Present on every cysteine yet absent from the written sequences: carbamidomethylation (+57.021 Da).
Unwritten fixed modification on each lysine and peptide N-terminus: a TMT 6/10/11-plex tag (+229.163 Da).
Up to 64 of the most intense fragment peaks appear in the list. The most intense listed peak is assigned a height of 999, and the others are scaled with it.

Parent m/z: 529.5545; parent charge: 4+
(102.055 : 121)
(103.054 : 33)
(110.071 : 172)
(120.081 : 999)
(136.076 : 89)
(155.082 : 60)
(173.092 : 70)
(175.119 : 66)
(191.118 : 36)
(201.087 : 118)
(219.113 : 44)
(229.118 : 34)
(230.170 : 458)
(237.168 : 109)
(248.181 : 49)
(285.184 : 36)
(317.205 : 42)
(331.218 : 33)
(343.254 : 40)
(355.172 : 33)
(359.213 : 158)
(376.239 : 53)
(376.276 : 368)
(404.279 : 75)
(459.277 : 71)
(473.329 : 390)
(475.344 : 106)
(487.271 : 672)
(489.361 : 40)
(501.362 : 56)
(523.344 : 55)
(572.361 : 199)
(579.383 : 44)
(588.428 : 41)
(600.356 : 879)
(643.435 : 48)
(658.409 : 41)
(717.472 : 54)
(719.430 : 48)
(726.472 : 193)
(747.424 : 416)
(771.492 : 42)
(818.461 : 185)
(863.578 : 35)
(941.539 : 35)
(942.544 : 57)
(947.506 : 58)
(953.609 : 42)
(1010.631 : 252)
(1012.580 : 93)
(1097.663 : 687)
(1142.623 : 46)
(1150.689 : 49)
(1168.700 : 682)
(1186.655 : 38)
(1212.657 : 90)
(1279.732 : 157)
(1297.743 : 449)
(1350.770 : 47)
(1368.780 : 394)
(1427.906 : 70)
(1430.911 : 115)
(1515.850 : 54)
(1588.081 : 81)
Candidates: {"EQLFAEASGARPGVPK": 0.99}
PTMs: only the fixed ones; Molecular formula: C89[13C]8H157N23[15N]2O27; Monoisotopic mass: 2114.1890 Da; Precursor mass error: -0.0 ppm; Intensity explained: 82%; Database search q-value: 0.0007; Source protein: von Willebrand factor A domain-containing protein 1 (VWA1, Q6PCB0); Taxon: Homo sapiens; Observed mass: 2114.189 Da
Annotation:
| m/z | ion |
|---|---|
| 120.081 | immonium F |
| 600.356 | b(3) |
| 1097.663 | y(9) |
| 1168.700 | y(10) |
| 487.271 | b(2) |
| 230.170 | intact tag |
| 1297.743 | y(11) |
| 747.424 | b(4) |
| 1368.780 | y(12) |
| 473.329 | y(2) |
| 376.276 | y(1) |
| 1010.631 | y(8) |
| 572.361 | a(3) |
| 726.472 | y(5) |
| 818.461 | b(5) |
| 359.213 | b(1) |
| 1279.732 | y(11)-H2O |
| 102.055 | immonium E |
| 201.087 | internal AE |
| 237.168 | y(2)++ |
| 459.277 | a(2) |
| 173.092 | internal AE-CO |
| 155.082 | internal PG |
| 947.506 | b(6) |
| 1515.850 | y(13) |
| 1150.689 | y(10)-H2O |
| 719.430 | a(4) |
| 1350.770 | y(12)-H2O |
| 219.113 | internal FA |
| 953.609 | y(7) |
| 191.118 | internal FA-CO |
| 331.218 | a(1) |

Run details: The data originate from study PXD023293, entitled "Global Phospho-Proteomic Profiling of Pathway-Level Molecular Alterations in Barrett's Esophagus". Sample: Homo sapiens. The sample: material: esophageal biopsy; multiplexed: Barrett's esophagus, paired adjacent normal and non-Barrett's control biopsies. The digest was prepared with trypsin. Instrument = Q Exactive HF-X. The peak lists were processed by MaxQuant, which moves fragments of known charge to their 1+ m/z.